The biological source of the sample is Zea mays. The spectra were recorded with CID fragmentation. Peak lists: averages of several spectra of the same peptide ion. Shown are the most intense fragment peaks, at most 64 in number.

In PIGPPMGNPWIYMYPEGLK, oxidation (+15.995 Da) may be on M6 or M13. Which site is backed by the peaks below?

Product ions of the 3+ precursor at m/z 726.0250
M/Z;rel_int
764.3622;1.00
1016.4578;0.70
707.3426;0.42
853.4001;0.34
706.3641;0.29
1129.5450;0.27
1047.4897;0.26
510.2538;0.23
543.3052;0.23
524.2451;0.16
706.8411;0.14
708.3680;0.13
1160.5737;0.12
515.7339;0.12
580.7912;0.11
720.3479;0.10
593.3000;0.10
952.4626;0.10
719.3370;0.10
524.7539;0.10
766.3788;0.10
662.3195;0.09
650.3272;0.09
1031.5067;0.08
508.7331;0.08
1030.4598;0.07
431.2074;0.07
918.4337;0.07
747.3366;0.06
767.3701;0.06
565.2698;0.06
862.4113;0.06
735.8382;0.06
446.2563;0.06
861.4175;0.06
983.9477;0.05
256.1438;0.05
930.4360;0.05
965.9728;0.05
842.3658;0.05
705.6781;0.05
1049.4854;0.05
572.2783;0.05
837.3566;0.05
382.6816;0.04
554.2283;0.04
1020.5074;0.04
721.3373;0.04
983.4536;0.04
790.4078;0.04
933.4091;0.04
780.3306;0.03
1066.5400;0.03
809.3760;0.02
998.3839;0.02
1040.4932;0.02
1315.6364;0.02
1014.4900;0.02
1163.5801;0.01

Ion evidence (b8 at 764.3622, y7 at 853.4001 and y8 at 1016.4578) fits M13, not M6. Position of the modification: M13. Written out: PIGPPMGNPWIYM(+15.99)YPEGLK.

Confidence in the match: almost certain, 99%
Peak assignments:
- y4, 446.2563
- y8^2, 508.7331
- y5, 543.3052
- y9^2, 565.2698
- b6, 593.3000
- b7, 650.3272
- y6, 706.3641
- y11^2, 706.8411
- precursor-NH3^3, 720.3479
- b8-NH3, 747.3366
- b8, 764.3622
- y7, 853.4001
- b9, 861.4175
- b9+i, 862.4113
- y8-CH4SO, 952.4626
- y17^2, 983.4536
- y17^2+i, 983.9477
- y8, 1016.4578
- b10-NH3, 1030.4598
- b10, 1047.4897
- y9, 1129.5450
- b11, 1160.5737
- y10, 1315.6364